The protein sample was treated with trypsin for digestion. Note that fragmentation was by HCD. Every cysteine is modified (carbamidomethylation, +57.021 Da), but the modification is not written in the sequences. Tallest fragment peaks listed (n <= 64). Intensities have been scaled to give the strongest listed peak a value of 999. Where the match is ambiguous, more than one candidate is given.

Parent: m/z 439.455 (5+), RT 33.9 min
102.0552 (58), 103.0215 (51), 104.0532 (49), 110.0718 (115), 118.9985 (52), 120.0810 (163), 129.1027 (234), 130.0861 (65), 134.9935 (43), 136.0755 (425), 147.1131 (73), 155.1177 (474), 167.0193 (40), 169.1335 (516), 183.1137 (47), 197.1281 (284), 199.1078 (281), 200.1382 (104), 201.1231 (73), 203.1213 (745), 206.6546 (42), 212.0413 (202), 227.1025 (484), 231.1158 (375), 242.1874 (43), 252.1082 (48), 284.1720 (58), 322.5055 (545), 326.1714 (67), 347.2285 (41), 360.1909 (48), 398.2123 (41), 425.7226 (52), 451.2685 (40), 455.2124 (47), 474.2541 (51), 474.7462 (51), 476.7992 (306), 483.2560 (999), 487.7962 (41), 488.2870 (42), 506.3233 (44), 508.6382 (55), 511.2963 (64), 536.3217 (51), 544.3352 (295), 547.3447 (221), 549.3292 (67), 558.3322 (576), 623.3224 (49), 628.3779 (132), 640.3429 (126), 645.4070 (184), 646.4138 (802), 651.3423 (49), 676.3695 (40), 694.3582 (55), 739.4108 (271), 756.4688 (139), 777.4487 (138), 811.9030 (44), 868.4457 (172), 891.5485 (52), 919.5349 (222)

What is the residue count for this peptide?
Length: 19 residues.

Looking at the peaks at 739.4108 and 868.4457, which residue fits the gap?
Gap: 129.0349 | Match: glutamate (E) | Residue mass: 129.0426

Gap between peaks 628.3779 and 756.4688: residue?
Observed 128.0909, residue mass 128.0950, matched to lysine (K).

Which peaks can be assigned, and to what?
102.06 [imm(E)]; 110.07 [imm(H)]; 129.10 [y1-H2O]; 130.09 [y1-NH3]; 136.08 [imm(Y)]; 147.11 [y1]; 284.17 [y2]; 322.51 [y8³⁺]; 326.17 [int(PEV)]; 360.19 [int(PVY)]; 398.21 [y3]; 425.72 [y7-H2O²⁺]; 455.21 [int(PEVE)]; 474.25 [y8-H2O²⁺]; 474.75 [y8-NH3²⁺]; 476.80 [b9²⁺]; 483.26 [y8²⁺]; 488.29 [int(KPVY)]; 511.30 [y4]; 549.33 [b10-H2O²⁺]; 558.33 [b10²⁺]; 623.32 [y5-NH3]; 628.38 [b6]; 640.34 [y5]; 739.41 [y6]; 756.47 [b7]; 777.45 [b14²⁺]; 868.45 [y7]

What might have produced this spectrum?
LRGISTKPVYIPEVELNHK - 99%

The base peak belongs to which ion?
m/z 483.2560 is assigned as y8²⁺, that is, the last 8 residues (PEVELNHK), charge 2+.

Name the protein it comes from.
E3 ubiquitin/ISG15 ligase TRIM25 (TRIM25, Q14258), residues 314 to 332.